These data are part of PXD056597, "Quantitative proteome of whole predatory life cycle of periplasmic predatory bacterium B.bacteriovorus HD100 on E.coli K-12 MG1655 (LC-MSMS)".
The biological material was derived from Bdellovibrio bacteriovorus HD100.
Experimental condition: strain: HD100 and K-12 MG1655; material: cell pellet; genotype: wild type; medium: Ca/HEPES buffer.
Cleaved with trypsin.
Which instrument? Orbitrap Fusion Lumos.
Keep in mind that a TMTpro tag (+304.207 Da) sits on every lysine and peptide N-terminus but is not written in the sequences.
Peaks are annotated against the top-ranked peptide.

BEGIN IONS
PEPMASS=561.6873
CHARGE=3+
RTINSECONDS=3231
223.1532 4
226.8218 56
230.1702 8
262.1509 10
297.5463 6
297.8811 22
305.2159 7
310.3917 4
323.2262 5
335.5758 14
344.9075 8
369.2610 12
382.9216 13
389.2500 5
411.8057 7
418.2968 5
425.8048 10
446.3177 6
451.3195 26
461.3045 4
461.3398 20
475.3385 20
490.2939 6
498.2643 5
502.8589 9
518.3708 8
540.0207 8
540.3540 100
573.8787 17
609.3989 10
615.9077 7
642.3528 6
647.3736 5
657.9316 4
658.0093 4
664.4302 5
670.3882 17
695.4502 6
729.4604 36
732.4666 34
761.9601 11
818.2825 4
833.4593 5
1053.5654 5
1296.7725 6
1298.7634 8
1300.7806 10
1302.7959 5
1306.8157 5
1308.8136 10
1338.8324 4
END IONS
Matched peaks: 389.2500 = y3, 490.2939 = y4, 833.4593 = y7, 369.2610 = b1^2, 425.8048 = b2^2, 475.3385 = b3^2, 670.3882 = y6-CH4SO, 540.3540 = precursor-CH4SO^3, 305.2159 = intact tag
Proposed peptides: {"KLVPM(+15.99)TTIR": "90%"}
Formula: C63[13C]14H137N15[15N]4O19S
Precursor error: -0.5 ppm
Order not shown by the fragments: P4-M5, T7-R9